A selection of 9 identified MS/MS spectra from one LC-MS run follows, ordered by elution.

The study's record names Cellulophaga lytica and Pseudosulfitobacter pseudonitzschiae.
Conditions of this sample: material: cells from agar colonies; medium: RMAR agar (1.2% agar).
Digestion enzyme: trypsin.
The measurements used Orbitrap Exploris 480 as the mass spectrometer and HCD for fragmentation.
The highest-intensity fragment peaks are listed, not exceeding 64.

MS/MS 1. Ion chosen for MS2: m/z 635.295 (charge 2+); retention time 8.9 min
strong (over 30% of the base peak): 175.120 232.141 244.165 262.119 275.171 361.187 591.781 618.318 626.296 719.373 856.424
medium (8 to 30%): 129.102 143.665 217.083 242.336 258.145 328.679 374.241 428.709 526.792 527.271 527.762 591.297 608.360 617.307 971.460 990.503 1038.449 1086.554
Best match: SPNDHTGLTDGR (prob. 99%)
Fragment ions: y1 at 175.120, TD internal at 217.083, y2 at 232.141, y11^2+ at 591.781, y6 at 618.318, precursor-H2O^2+ at 626.296, y7 at 719.373, y8 at 856.424, y9 at 971.460, b10 at 1038.449

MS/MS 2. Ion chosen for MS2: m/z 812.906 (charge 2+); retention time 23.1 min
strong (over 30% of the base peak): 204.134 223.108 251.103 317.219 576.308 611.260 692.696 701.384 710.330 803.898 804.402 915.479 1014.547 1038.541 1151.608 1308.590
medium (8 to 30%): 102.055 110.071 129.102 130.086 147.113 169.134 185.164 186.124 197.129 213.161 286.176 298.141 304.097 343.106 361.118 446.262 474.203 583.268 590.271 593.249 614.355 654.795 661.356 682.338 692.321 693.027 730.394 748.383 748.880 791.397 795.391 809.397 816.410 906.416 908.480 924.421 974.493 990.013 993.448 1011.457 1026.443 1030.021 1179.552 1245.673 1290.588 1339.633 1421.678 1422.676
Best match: EC[+71.0371]GIHVVDSPAEIGK (prob. 90%)
Fragment ions: a1 at 102.055, immonium H at 110.071, y1-H2O at 129.102, y1-NH3 at 130.086, y1 at 147.113, y2-H2O at 186.124, y2 at 204.134, PAE internal at 298.141, b2 at 304.097, y3 at 317.219, b3-H2O at 343.106, b3 at 361.118, y4 at 446.262, b4 at 474.203, y11^2+ at 576.308, a5 at 583.268, b11^2+ at 590.271, b5-H2O at 593.249, b5 at 611.260, y6 at 614.355, b12^2+ at 654.795, y13^2+ at 661.356, a6 at 682.338, b6-H2O at 692.321, y7 at 701.384, b6 at 710.330, y14^2+ at 748.383, y14^2+ isotope at 748.880, precursor-H2O^2+ at 803.898, precursor-H2O^2+ isotope at 804.402, b7 at 809.397, y8 at 816.410, b8-H2O at 906.416, y9 at 915.479, b8 at 924.421, b9-H2O at 993.448, b9 at 1011.457, y10 at 1014.547, y11 at 1151.608, b11 at 1179.552, b12-H2O at 1290.588, b12 at 1308.590, b13 at 1421.678, b13 isotope at 1422.676

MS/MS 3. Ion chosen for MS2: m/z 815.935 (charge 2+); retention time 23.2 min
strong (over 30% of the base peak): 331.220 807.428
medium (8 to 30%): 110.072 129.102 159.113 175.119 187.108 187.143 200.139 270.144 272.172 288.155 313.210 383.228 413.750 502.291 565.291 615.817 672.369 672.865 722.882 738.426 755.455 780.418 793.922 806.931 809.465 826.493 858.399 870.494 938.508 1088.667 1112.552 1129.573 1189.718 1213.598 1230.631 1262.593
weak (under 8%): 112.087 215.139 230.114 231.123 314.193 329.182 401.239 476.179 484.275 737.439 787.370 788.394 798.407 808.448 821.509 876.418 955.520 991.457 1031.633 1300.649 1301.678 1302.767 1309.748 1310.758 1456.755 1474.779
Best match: SVTITC[+71.0371]EAPLVDRR (prob. 90%)
Fragment ions: immonium R-NH3 at 112.087, a2 at 159.113, y1 at 175.119, b2 at 187.108, TI-CO internal at 187.143, TI internal at 215.139, b3-H2O at 270.144, b3 at 288.155, y2-H2O at 313.210, y2-NH3 at 314.193, y2 at 331.220, b4-H2O at 383.228, b4 at 401.239, y7^2+ at 413.750, TC[+71.0371]EA internal at 476.179, b5-H2O at 484.275, b5 at 502.291, y9^2+ at 565.291, y10^2+ at 615.817, y11^2+ at 672.369, y11^2+ isotope at 672.865, y12^2+ at 722.882, y6-H2O at 737.439, y6-NH3 at 738.426, y6 at 755.455, b7-H2O at 787.370, precursor-H2O^2+ at 806.931, precursor-NH3^2+ at 807.428, y7-NH3 at 809.465, y7 at 826.493, b8-H2O at 858.399, b8 at 876.418, y8-NH3 at 938.508, y8 at 955.520, y9-NH3 at 1112.552, y9 at 1129.573, y10-NH3 at 1213.598, y10 at 1230.631, b12 at 1300.649, b13 at 1456.755

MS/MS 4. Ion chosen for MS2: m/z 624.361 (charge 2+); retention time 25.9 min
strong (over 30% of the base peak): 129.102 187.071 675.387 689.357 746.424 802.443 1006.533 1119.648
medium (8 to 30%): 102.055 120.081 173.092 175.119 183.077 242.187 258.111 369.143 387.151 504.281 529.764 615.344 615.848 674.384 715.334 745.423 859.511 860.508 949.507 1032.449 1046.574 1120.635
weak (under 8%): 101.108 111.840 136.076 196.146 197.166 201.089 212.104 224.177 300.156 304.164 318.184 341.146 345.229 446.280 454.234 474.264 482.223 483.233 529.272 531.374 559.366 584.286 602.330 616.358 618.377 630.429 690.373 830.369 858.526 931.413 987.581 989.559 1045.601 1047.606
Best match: KLGFISQEIGR (prob. 99%)
Fragment ions: a1 at 101.108, immonium E at 102.055, immonium F at 120.081, y1 at 175.119, b2-H2O at 224.177, b2 at 242.187, EIG internal at 300.156, y3 at 345.229, b4 at 446.280, y4 at 474.264, b5 at 559.366, y5 at 602.330, precursor-H2O^2+ at 615.344, precursor-NH3^2+ at 615.848, y6 at 689.357, y7 at 802.443, y8 at 949.507, y9 at 1006.533
Another precursor seems to contribute: EAGEIAGLTVER, charge 2, m/z 622.83; its peaks: b2 at 201.089, b3 at 258.111, y2 at 304.164, b4 at 387.151, y4 at 504.281, y6 at 674.384, y7 at 745.423

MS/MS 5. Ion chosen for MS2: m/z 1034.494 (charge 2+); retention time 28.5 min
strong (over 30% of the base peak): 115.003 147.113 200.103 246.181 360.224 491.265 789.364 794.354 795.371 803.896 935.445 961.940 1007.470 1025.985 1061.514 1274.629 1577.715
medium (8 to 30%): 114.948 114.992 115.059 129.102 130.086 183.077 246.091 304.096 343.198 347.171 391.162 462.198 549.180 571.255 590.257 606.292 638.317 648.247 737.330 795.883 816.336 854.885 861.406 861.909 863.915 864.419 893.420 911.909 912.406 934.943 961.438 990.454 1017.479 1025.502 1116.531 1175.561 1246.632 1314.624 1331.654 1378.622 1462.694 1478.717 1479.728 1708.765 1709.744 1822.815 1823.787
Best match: AQFDQFNRPAVGMDMNVK (prob. 99%)
Fragment ions: y1-H2O at 129.102, y1-NH3 at 130.086, y1 at 147.113, b2-NH3 at 183.077, b2 at 200.103, MN internal at 246.091, y2 at 246.181, GMD internal at 304.096, y3-NH3 at 343.198, b3 at 347.171, y3 at 360.224, QFD internal at 391.162, b4 at 462.198, y4 at 491.265, PAVGMD internal at 571.255, b5 at 590.257, y5 at 606.292, b6 at 737.330, b14^2+ at 789.364, y7 at 794.354, y14^2+ at 803.896, b15^2+ at 854.885, y15^2+ at 861.406, y15^2+ isotope at 861.909, y8 at 893.420, b16^2+ at 911.909, b16^2+ isotope at 912.406, y16^2+ at 934.943, y16^2+ isotope at 935.445, b17^2+ at 961.438, b17^2+ isotope at 961.940, b8 at 1007.470, precursor-NH3^2+ at 1025.985, y10 at 1061.514, b10 at 1175.561, a11 at 1246.632, b11 at 1274.629, b12-NH3 at 1314.624, b12 at 1331.654, b13 at 1462.694, y13 at 1478.717, y13 isotope at 1479.728, b14 at 1577.715, b15 at 1708.765, b16 at 1822.815

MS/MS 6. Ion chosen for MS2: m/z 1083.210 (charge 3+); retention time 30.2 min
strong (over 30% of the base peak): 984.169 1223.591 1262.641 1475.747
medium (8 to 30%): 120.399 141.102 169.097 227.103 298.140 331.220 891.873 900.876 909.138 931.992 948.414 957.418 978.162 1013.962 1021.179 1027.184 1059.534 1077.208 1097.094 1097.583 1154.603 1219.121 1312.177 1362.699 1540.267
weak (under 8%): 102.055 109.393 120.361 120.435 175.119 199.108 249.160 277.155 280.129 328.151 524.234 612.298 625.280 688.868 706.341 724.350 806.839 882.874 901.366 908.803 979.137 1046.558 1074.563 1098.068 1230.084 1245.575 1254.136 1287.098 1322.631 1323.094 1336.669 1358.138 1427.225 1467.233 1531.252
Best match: APEPETVSEDTTKSNTALGQELYINIDRR (prob. 99%)
Fragment ions: immonium E at 102.055, a2 at 141.102, b2 at 169.097, y1 at 175.119, PE-CO internal at 199.108, PE internal at 227.103, LY-CO internal at 249.160, LY internal at 277.155, b3-H2O at 280.129, b3 at 298.140, PET internal at 328.151, y2 at 331.220, b5 at 524.234, b6 at 625.280, y11^2+ at 688.868, b7-H2O at 706.341, b7 at 724.350, y16^2+ at 931.992, y26^3+ at 984.169, y27^3+ at 1027.184, y18^2+ at 1046.558, y28^3+ at 1059.534, precursor-H2O^3+ at 1077.208, y19^2+ at 1097.094, y20^2+ at 1154.603, y21^2+ at 1219.121, y22-NH3^2+ at 1254.136, y22^2+ at 1262.641, y23^2+ at 1312.177, y24^2+ at 1362.699, y25^2+ at 1427.225, y26-NH3^2+ at 1467.233, y26^2+ at 1475.747, y27-H2O^2+ at 1531.252, y27^2+ at 1540.267

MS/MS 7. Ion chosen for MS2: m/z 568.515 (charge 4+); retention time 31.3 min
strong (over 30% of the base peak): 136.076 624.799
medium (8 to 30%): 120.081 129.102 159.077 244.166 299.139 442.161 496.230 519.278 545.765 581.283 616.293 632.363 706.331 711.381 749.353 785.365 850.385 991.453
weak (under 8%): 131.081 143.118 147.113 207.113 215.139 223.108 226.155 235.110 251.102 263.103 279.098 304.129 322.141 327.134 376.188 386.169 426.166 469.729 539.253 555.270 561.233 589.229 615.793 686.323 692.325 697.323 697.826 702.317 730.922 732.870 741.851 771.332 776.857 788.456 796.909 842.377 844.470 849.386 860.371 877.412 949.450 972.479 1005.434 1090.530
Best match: YYDFLSAYSAVNQGHC[+71.0371]HPK (prob. 90%)
Fragment ions: immonium F at 120.081, y1-H2O at 129.102, SA-CO internal at 131.081, immonium Y at 136.076, y1 at 147.113, SA internal at 159.077, AY-CO internal at 207.113, YS-CO internal at 223.108, y2-H2O at 226.155, AY internal at 235.110, y2 at 244.166, YS internal at 251.102, DF internal at 263.103, YD internal at 279.098, a2 at 299.139, SAY-H2O internal at 304.129, SAY internal at 322.141, b2 at 327.134, DFL internal at 376.188, YDF internal at 426.166, b3 at 442.161, y8^2+ at 496.230, YDFL internal at 539.253, y9^2+ at 545.765, y4 at 555.270, a4 at 561.233, y10^2+ at 581.283, b4 at 589.229, y11-H2O^2+ at 615.793, y11^2+ at 624.799, y5 at 692.325, y12-H2O^2+ at 697.323, y12-H2O^2+ isotope at 697.826, b5 at 702.317, y12^2+ at 706.331, y13^2+ at 741.851, y6 at 749.353, b6-H2O at 771.332, y14-NH3^2+ at 776.857, y14^2+ at 785.365, b7-H2O at 842.377, y7 at 877.412, y8 at 991.453, b8-H2O at 1005.434, y9 at 1090.530

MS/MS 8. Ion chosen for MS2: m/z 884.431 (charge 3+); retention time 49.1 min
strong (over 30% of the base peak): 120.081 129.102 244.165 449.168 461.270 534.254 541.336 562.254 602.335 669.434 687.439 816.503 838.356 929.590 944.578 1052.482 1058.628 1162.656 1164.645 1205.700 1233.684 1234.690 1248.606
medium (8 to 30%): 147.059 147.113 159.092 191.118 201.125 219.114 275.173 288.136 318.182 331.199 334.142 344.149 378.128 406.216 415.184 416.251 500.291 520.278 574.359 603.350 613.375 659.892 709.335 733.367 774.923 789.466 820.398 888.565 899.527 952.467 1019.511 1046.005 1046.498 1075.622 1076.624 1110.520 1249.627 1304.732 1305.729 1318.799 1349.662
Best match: VTWLVLTESWC[+71.0371]GDAAQSMPVMQK (prob. 90%)
Fragment ions: y1-H2O at 129.102, y1 at 147.113, immonium W at 159.092, b2 at 201.125, y2 at 275.173, y3 at 406.216, b4 at 500.291, y5 at 602.335, y6 at 733.367, y7 at 820.398, y9 at 1019.511
Another precursor seems to contribute: AFDDIFEIFKPISPK, charge 2, m/z 883.98; its peaks: b2 at 219.114, y2 at 244.165, y3 at 331.199, b3 at 334.142, b4 at 449.168, y5 at 541.336, b5 at 562.254, y6 at 669.434, y7 at 816.503, y8 at 929.590, y9 at 1058.628, y10 at 1205.700

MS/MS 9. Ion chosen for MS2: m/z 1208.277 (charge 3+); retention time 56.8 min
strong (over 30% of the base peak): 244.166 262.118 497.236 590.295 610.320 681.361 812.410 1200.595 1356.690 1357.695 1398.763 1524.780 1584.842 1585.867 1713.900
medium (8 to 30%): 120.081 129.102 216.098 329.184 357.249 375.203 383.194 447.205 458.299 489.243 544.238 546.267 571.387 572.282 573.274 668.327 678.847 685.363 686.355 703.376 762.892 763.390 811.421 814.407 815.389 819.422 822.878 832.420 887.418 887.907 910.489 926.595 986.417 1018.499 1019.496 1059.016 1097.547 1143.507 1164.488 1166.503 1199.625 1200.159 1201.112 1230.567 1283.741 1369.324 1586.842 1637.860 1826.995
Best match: [-17.0265]-QSLANIAMC[+71.0371]MLNKGDEVILPAPYWVSYSDIVK (prob. 90%)
Fragment ions: y1-H2O at 129.102, b4 at 383.194, PYW internal at 447.205, b5 at 497.236, b6 at 610.320, y11^2+ at 678.847, b7 at 681.361, y13^2+ at 762.892, y13^2+ isotope at 763.390, y7 at 811.421, b8 at 812.410, y14^2+ at 819.422, b15^2+ at 822.878, y8 at 910.489, b11 at 1230.567, y11 at 1356.690, y11 isotope at 1357.695, y13 at 1524.780, y14 at 1637.860